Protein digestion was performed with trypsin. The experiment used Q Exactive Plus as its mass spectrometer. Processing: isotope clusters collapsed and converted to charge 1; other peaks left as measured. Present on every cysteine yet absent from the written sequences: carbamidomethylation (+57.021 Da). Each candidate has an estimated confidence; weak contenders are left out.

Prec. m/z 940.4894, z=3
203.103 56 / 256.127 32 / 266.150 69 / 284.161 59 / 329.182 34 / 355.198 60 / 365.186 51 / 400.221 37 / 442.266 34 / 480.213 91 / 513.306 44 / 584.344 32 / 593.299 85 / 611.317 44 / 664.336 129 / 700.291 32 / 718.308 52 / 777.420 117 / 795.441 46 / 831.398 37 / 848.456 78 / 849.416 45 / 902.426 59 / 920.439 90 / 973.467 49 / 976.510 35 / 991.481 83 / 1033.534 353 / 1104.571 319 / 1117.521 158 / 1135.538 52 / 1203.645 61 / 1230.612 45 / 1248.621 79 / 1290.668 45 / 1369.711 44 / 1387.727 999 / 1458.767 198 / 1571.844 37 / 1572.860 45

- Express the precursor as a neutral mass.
  Taking the proton mass 1.00728 off the m/z and then multiplying by 3 gives 2818.446 Da.

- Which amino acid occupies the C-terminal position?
  K = lysine.

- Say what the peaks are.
  365.186 y3, 480.213 y4, 593.299 y5, 664.336 y6, 777.420 y7, 848.456 y8, 976.510 y9, 1033.534 y10, 1104.571 y11, 1203.645 y12, 1290.668 y13, 1387.727 y14, 1458.767 y15, 1571.844 y16, 203.103 b2, 920.439 b9, 991.481 b10, 1135.538 b12, 1248.621 b13, 1369.711 y14-H2O, 718.308 b7-H2O, 831.398 b8-H2O, 902.426 b9-H2O, 973.467 b10-H2O, 1117.521 b12-H2O, 1230.612 b13-H2O, 256.127 internal-APS, 266.150 internal-PSV-H2O, 284.161 internal-PSV, 329.182 internal-ASGI, 355.198 internal-APSV, 1572.860 y16 M+1

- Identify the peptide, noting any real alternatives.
  - TTMSDSLLAASGIIAPSVAGQALALDSMK [confident, 99%]

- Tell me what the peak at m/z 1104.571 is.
  m/z 1104.571 represents y11, namely the last 11 residues (AGQALALDSMK), charge 1+.